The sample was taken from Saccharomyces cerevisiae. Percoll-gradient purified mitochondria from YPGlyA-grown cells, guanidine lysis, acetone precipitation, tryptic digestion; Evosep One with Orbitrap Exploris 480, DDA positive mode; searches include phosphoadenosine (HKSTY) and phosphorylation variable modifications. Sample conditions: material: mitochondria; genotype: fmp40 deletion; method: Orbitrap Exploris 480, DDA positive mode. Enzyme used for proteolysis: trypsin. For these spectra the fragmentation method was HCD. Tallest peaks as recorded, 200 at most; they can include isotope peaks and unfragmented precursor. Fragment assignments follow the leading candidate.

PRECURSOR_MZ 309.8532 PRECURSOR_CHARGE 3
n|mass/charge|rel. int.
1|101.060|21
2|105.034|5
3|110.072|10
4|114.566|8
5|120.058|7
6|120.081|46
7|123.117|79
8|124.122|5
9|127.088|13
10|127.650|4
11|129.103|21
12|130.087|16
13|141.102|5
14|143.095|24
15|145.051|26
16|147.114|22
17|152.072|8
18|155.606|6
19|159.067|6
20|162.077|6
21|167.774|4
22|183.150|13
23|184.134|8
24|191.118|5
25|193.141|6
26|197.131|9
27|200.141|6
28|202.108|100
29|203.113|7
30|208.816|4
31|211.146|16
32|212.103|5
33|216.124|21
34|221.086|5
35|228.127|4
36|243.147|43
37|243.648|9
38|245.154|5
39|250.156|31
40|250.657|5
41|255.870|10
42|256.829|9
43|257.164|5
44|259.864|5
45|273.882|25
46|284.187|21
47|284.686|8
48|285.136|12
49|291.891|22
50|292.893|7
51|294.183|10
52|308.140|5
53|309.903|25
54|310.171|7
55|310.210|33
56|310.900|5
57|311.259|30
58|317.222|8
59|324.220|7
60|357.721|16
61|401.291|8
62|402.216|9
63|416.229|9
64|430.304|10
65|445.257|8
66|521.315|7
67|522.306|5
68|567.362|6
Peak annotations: 110.07 H immonium, 120.08 F immonium, 129.10 y1-18, 130.09 y1-17, 147.11 y1, 284.19 y5^2, 284.69 y5^2 13C, 317.22 y3, 357.72 y6^2, 430.30 y4, 567.36 y5
Sequence: NVFHIGLK, confident
Modifications: none
Monoisotopic mass: 926.5338 Da
Precursor error: +4.3 ppm
Backbone bonds with an ion: 5 of 7
Protein match: ATP-dependent permease MDL1, mitochondrial (MDL1, P33310)
Organism: Saccharomyces cerevisiae
Measured neutral mass: 926.538 Da